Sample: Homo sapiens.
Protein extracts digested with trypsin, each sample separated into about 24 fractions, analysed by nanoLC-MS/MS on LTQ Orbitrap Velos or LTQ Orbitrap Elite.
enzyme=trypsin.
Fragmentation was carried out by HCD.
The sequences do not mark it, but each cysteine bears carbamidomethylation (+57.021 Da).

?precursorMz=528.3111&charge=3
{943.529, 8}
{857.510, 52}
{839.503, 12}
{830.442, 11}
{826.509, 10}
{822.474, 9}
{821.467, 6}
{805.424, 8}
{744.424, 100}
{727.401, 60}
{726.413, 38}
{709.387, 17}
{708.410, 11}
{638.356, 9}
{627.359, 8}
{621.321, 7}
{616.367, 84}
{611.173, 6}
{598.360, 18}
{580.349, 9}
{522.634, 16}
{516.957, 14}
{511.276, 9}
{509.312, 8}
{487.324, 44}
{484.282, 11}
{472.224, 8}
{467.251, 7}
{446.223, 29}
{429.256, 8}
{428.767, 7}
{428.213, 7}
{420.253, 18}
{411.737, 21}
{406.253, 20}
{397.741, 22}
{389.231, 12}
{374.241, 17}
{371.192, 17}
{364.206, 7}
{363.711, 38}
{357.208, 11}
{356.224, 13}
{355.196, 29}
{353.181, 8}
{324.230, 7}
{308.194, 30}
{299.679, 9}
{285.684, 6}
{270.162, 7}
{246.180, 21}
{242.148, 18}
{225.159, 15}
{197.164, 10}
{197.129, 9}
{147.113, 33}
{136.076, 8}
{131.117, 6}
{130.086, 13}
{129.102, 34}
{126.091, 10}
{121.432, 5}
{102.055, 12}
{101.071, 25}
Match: (+42.01)-KKVEAQLQELQVK
Estimated confidence: confident
Error: +1.6 ppm
Backbone bonds with an ion: 8 of 12
Protein: Myosin-9 (MYH9, P35579)
Location: 1248-1260
Precursor neutral mass: 1581.911 Da
Order not fixed by the main ion series: K1-A5
Fragment annotation: 147.113: y1 +K, 246.180: y2 +V, 374.241: y3 +Q, 487.324: y4 +L, 616.367: y5 +E, 744.424: y6 +Q, 857.510: y7 +L, 429.256: y7^2+, 598.360: b5, 299.679: b5^2+, 726.413: b6 +Q, 363.711: b6^2+, 839.503: b7 +L, 420.253: b7^2+, 484.282: b8^2+ +Q, 129.102: y1-18, 130.086: y1-17, 727.401: y6-17, 364.206: y6-17^2+, 509.312: b4-18, 580.349: b5-18, 708.410: b6-18, 709.387: b6-17, 355.196: b6-17^2+, 822.474: b7-17, 411.737: b7-17^2+, 522.634: prec-17^3+, 242.148: internal-QL, 353.181: internal-LQE-18, 371.192: internal-LQE, 428.213: internal-VEAQ, 101.071: imm(Q), 102.055: imm(E)